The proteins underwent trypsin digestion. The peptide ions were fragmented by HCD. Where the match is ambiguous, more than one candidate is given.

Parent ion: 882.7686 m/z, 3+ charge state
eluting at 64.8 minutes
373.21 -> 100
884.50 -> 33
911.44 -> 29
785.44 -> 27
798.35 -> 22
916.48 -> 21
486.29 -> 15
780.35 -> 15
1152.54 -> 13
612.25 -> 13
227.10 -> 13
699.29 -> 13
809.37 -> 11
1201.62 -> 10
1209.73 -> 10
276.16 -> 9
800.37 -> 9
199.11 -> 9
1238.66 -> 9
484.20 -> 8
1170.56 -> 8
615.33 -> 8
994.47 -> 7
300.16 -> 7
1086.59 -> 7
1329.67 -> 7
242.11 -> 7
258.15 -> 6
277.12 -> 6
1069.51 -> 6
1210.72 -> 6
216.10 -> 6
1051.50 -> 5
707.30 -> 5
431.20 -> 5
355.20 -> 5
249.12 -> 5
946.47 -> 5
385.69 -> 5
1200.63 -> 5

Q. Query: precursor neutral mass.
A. Mass (neutral) 2645.284 Da, computed as (m/z − 1.00728) × 3.

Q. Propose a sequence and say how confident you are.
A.
1. SQMHQSVITGTFENGLMGIEIPEK (confidence 0.99)

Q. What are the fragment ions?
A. 199.11 [PE-CO internal]; 216.10 [b2]; 227.10 [PE internal]; 249.12 [TF internal]; 258.15 [y2-H2O]; 276.16 [y2]; 277.12 [FE internal]; 300.16 [GIE internal]; 355.20 [y3-H2O]; 373.21 [y3]; 431.20 [MGIE internal]; 484.20 [b4]; 486.29 [y4]; 612.25 [b5]; 615.33 [y5]; 699.29 [b6]; 780.35 [b7-H2O]; 785.44 [y7]; 798.35 [b7]; 800.37 [b15-H2O++]; 809.37 [b15++]; 911.44 [b8]; 916.48 [y8]; 994.47 [b9-H2O]; 1051.50 [b10-H2O]; 1069.51 [b10]; 1086.59 [y10]; 1152.54 [b11-H2O]; 1170.56 [b11]; 1200.63 [y11]; 1329.67 [y12]

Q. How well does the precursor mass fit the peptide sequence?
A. The computed m/z is 882.7683; the error is therefore +0.4 ppm.

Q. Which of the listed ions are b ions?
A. b2, b4, b5, b6, b7, b8, b10, b11 and b15.

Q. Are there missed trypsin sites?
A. None present.

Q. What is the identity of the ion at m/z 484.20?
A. The peak at m/z 484.20 belongs to b4, i.e. the first 4 residues (SQMH), charge 1+.